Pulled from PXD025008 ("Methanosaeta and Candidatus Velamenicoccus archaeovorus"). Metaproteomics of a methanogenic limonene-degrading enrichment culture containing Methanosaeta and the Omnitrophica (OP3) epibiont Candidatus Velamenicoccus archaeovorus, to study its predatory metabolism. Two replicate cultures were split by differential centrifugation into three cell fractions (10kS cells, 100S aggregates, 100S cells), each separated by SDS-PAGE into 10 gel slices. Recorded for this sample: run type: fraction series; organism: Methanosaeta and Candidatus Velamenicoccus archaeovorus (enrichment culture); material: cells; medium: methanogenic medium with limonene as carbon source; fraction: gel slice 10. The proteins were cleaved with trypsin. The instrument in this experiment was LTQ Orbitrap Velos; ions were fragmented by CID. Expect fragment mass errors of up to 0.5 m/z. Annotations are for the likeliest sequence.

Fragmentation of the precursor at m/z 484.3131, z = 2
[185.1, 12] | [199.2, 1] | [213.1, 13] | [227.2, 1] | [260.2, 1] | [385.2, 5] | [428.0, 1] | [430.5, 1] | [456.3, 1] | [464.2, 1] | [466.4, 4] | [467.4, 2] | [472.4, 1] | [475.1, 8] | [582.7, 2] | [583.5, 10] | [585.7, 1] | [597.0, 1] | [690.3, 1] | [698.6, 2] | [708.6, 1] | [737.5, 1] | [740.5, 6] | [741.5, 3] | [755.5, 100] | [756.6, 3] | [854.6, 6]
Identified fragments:
755.5,y7
213.1,b2
185.1,a2
583.5,y5
475.1,precursor-H2O²⁺
854.6,y8
385.2,b4
756.6,y7+i
Putative peptide: IVGDPLILK
P(correct): 99%
PTMs: none
Chemical formula: C46H82N10O12
Intensity explained: 83%
Bond coverage: 3 of 8
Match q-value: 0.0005